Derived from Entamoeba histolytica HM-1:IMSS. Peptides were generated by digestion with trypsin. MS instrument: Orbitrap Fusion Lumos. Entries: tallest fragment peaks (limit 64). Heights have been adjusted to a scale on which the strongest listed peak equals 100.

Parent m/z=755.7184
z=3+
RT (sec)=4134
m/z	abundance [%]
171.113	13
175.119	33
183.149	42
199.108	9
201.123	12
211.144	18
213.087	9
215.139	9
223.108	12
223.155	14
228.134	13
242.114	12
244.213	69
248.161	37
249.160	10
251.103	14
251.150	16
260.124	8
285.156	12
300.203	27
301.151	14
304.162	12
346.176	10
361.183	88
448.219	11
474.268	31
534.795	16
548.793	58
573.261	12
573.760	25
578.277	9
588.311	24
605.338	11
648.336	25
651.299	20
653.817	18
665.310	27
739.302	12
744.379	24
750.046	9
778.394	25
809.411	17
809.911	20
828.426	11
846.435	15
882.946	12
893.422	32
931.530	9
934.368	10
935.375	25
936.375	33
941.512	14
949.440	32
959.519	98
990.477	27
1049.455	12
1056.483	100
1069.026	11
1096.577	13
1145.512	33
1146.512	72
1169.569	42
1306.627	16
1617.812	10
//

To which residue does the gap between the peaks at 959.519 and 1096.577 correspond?
The spacing comes out at 137.058. That corresponds to histidine (H), residue mass 137.059.

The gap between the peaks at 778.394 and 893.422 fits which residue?
Observed difference: 115.028. Matching residue: aspartate (D). Residue mass: 115.027.

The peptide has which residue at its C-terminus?
K = lysine.

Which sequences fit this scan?
KGDSLFPTLHIYDISSNETK
Confidence in the match: secure
Other contenders: -

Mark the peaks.
internal PT-CO	171.11
internal PT	199.11
internal SL	201.12
internal TL	215.14
internal LH-CO	223.16
y2	248.16
internal LH	251.15
b3	301.15
internal FPT	346.18
b10++	548.79
y5	578.28
b11++	605.34
b6	648.34
y11++	653.82
y6	665.31
b13++	744.38
precursor-NH3+++	750.05
y7	778.39
y14++	809.41
y14++ isotope	809.91
b8-H2O	828.43
b8	846.44
y15++	882.95
y8	893.42
a9	931.53
b9-H2O	941.51
b9	959.52
y9	1056.48
y19++	1069.03
b10	1096.58
y10	1169.57
y11	1306.63
y14	1617.81

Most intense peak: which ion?
The peak at m/z 1056.483 is y9: the last 9 residues (YDISSNETK), charge 1+.

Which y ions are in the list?
y2, y5, y6, y7, y8, y9, y10, y11, y14, y15 and y19.